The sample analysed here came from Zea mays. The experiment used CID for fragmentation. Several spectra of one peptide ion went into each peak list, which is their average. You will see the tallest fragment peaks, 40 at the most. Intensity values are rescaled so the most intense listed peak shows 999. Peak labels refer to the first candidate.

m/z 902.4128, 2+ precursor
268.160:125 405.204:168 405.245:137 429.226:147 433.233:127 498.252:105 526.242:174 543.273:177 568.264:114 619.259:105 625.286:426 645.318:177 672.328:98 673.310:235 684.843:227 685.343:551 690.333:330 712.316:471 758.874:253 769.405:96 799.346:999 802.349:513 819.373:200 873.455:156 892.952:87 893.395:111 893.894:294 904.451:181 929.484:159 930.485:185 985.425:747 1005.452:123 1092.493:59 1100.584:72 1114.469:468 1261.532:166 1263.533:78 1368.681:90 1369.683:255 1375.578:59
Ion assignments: 405.204 y3 +TER, 568.264 y4 +Y, 625.286 y5 +G, 712.316 y6 +S, 799.346 y7 +S, 985.425 y8 +W, 1114.469 y9 +E, 1261.532 y10 +F, 1375.578 y11 +N, 802.349 y13(2+) +LD, 429.226 b4, 543.273 b5 +N, 690.333 b6 +F, 819.373 b7 +E, 1005.452 b8 +W, 1092.493 b9 +S, 526.242 b5-NH3, 672.328 b6-H2O, 673.310 b6-NH3, 893.395 precursor-H2O(2+), 893.894 precursor-NH3(2+)
Ranking: {"SLLDNFEWSSGYTER": 0.99}
PTMs: none; Elemental formula: C80H114N20O28; Residues the ladder does not order: S1-L2, L3-D4, T13-R15